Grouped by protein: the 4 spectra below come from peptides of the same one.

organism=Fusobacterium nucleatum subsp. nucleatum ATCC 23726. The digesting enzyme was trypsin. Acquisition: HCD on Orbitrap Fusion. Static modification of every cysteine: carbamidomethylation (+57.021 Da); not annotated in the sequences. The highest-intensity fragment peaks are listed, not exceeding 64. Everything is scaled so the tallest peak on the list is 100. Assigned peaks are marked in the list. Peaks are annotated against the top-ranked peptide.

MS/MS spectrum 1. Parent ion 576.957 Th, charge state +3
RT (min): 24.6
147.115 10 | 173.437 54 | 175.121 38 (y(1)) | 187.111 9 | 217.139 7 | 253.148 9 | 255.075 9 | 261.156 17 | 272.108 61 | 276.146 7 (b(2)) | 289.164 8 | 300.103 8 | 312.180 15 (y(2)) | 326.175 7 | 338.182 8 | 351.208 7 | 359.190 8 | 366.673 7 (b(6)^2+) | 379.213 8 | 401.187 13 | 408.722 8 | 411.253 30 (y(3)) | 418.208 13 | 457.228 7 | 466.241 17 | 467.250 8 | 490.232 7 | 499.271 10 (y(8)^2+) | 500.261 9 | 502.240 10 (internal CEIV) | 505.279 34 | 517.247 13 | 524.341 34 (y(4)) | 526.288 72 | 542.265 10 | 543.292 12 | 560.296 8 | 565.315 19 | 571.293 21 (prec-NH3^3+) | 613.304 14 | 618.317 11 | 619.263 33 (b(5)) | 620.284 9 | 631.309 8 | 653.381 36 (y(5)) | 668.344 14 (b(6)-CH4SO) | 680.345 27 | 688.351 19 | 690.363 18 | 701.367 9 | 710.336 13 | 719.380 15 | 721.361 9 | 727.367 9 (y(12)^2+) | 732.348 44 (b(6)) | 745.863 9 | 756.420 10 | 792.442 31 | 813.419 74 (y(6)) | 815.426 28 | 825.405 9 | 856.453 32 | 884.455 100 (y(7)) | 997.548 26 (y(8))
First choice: M(+15.99)KNDNLLACEIVHR
Confidence in the match: almost certain, 99%

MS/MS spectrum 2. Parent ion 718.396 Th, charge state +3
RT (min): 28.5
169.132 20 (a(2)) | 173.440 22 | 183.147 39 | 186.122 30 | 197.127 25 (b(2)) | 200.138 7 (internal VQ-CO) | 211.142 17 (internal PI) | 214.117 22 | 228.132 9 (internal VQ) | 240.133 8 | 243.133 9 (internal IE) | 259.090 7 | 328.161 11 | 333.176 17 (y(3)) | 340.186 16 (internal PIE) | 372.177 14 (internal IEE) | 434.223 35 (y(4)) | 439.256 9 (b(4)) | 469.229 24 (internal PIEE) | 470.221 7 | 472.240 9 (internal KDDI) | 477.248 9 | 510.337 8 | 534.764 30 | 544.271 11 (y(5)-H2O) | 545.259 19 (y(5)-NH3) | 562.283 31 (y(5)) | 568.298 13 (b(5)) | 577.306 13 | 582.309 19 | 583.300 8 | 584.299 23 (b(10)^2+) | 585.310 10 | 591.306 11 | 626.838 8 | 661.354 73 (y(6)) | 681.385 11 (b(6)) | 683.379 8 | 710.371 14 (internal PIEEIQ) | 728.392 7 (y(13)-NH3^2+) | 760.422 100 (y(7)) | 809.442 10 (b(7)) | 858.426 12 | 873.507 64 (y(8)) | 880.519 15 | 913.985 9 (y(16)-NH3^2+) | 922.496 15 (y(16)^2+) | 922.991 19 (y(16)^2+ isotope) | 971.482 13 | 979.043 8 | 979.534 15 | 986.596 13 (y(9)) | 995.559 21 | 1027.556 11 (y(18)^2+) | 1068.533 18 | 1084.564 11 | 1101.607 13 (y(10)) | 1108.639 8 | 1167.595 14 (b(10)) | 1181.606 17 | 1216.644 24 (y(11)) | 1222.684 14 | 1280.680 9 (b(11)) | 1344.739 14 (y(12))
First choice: VPIEEIQKDDIIVVQTGEK
Confidence in the match: almost certain, 99%
Likely interfering peptide: NVNIDGVDVHILK [z=2] - b(3) = 328.161, y(9) = 995.559, y(10) = 1108.639, y(11) = 1222.684

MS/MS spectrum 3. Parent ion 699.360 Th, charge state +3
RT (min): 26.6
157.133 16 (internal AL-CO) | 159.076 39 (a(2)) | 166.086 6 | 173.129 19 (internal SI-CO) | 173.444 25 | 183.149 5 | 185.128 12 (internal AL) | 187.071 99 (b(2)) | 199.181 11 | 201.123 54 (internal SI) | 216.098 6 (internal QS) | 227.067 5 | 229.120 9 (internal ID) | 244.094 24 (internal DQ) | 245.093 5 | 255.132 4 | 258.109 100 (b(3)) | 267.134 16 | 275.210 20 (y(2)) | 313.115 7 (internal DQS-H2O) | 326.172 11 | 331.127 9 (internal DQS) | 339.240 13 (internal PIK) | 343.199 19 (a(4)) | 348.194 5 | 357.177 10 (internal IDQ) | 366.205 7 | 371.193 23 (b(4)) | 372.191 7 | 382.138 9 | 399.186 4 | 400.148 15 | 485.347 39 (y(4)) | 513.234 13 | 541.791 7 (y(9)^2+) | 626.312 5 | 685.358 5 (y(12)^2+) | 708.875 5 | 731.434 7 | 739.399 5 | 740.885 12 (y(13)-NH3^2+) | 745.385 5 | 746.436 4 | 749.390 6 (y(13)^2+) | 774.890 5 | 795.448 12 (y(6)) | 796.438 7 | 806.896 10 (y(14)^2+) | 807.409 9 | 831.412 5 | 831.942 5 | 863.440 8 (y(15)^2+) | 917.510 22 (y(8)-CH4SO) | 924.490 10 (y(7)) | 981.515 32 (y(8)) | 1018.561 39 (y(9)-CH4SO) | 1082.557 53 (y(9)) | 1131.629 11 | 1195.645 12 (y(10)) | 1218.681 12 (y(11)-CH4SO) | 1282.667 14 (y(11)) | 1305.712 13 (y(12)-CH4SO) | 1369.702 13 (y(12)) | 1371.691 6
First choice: GEALIDQSSITGEYM(+15.99)PIKK
Confidence in the match: almost certain, 99%

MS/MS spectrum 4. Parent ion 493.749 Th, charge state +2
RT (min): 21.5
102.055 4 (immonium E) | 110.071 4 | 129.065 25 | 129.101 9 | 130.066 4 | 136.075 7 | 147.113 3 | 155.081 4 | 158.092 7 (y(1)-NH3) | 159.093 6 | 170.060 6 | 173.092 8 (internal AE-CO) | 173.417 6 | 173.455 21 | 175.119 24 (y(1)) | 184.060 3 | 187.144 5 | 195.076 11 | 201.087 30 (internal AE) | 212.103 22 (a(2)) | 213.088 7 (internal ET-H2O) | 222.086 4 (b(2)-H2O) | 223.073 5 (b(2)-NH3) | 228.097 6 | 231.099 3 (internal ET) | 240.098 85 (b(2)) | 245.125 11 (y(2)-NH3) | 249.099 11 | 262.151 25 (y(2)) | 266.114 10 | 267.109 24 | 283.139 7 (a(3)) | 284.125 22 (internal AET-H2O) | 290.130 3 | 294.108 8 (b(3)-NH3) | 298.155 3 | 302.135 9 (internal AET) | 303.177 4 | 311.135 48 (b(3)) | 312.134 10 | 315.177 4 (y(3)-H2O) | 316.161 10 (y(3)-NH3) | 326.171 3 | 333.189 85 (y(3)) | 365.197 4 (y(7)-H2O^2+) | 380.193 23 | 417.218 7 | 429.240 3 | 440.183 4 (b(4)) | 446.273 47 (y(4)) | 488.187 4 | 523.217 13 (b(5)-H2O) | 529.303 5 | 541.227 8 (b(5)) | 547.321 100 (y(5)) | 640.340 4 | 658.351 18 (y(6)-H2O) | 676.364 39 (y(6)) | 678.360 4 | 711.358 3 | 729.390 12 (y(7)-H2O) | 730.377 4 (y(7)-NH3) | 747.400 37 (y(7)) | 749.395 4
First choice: (-17.03)-QQAETIASR
Confidence in the match: almost certain, 99%

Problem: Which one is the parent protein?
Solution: Heavy metal translocating P-type ATPase (HMPREF0397_1123, D5RD38).

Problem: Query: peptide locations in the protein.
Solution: MKNDNLLACEIVHR (1-14), VPIEEIQKDDIIVVQTGEK (244-262), GEALIDQSSITGEYMPIKK (272-290), QQAETIASR (584-592).

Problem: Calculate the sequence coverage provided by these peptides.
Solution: 61 of 735 amino acid residues (8%).